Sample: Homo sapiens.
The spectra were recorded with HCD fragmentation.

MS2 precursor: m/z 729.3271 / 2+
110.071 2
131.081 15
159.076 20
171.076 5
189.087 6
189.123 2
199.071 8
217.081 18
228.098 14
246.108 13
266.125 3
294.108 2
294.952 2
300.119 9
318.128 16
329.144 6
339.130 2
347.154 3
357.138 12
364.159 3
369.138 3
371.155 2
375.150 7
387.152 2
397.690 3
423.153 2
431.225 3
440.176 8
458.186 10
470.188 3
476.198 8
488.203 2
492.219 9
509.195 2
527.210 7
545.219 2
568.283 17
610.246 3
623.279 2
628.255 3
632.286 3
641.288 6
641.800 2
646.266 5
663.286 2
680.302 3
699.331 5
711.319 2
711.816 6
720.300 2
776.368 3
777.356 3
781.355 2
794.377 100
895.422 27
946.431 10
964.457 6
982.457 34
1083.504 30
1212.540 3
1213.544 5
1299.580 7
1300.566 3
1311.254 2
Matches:
1) SASETSTPEHQGGGL (prob. 99%)
Calculated mass: 1456.6430 Da
Share of listed intensity explained: 81%
Backbone bonds with an ion: 9 of 14
Protein: Fibronectin type III domain-containing protein 5 (FNDC5, Q8NAU1)
Residues: 241-255
Organism: Homo sapiens
Measured neutral mass: 1456.640 Da
Order not fixed by the main ion series: S1-A2, P8-E9, Q11-G13, G14-L15
Ion assignments:
110.071 2 imm H
131.081 15 a2
159.076 20 b2
171.076 5 int. TS-H2O
189.087 6 int. TS
189.123 2 y2
199.071 8 int. SE-H2O
217.081 18 int. SE
228.098 14 b3-H2O
246.108 13 b3
266.125 3 int. HQ
294.108 2 ?
294.952 2 ?
300.119 9 int. SET-H2O
318.128 16 int. SET
329.144 6 ?
339.130 2 ?
347.154 3 a4
357.138 12 b4-H2O
364.159 3 int. PEH
369.138 3 ?
371.155 2 ?
375.150 7 b4
387.152 2 ?
397.690 3 y8 2+
423.153 2 ?
431.225 3 y5
440.176 8 ?
458.186 10 b5-H2O
470.188 3 ?
476.198 8 b5
488.203 2 ?
492.219 9 int. PEHQ
509.195 2 ?
527.210 7 ?
545.219 2 b6-H2O
568.283 17 y6
610.246 3 ?
623.279 2 ?
628.255 3 ?
632.286 3 ?
641.288 6 y13-H2O 2+
641.800 2 ?
646.266 5 b7-H2O
663.286 2 ?
680.302 3 y7-NH3
699.331 5 ?
711.319 2 ?
711.816 6 ?
720.300 2 ?
776.368 3 y8-H2O
777.356 3 y8-NH3
781.355 2 ?
794.377 100 y8
895.422 27 y9
946.431 10 ?
964.457 6 ?
982.457 34 y10
1083.504 30 y11
1212.540 3 y12
1213.544 5 ?
1299.580 7 y13
1300.566 3 ?
1311.254 2 ?